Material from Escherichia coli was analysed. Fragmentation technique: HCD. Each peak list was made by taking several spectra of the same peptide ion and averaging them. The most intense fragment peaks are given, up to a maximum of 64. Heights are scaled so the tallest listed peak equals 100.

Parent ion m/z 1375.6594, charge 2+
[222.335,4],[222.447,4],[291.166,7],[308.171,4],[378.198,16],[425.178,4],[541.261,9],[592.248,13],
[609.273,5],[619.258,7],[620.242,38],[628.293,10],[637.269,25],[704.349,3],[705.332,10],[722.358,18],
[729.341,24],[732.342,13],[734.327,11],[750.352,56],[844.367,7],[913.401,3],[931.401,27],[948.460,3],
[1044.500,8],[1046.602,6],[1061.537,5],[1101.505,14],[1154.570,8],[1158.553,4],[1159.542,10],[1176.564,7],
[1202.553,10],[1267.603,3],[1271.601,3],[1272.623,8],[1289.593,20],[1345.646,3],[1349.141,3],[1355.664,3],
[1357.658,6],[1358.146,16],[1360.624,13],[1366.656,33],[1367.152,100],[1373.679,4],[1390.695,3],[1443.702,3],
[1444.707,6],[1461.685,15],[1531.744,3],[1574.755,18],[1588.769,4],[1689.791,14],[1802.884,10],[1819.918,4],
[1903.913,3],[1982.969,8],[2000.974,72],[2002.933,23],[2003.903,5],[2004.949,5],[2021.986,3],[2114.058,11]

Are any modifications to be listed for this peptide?
The answer is no.

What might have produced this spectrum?
- QAQDGHLPTLDLTASTGISDTSYSGSK	99%

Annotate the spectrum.
- 291.166: y3
- 308.171: GHL internal
- 378.198: y4
- 425.178: b4-H2O
- 541.261: y5
- 609.273: a6
- 619.258: b6-H2O
- 620.242: b6-NH3
- 628.293: y6
- 637.269: b6
- 722.358: b14-H2O++
- 729.341: y7
- 732.342: b7-H2O
- 750.352: b7
- 844.367: y8
- 931.401: y9
- 948.460: b9
- 1061.537: b10
- 1101.505: y11
- 1154.570: y23++
- 1158.553: b11-H2O
- 1159.542: b11-NH3
- 1176.564: b11
- 1202.553: y12
- 1267.603: y25-NH3++
- 1272.623: b12-NH3
- 1289.593: y13
- 1360.624: y14
- 1366.656: precursor-H2O++
- 1367.152: precursor-NH3++
- 1373.679: b13-NH3
- 1390.695: b13
- 1444.707: b14-NH3
- 1531.744: b15-NH3
- 1574.755: y16
- 1689.791: y17
- 1819.918: b18
- 1903.913: y19
- 1982.969: y20-H2O
- 2000.974: y20
- 2004.949: b20-NH3
- 2021.986: b20
- 2114.058: y21

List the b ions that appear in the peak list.
b6, b7, b9, b10, b11, b13, b18 and b20.

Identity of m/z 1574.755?
The peak at m/z 1574.755 is y16: the last 16 residues (LTASTGISDTSYSGSK), charge 1+.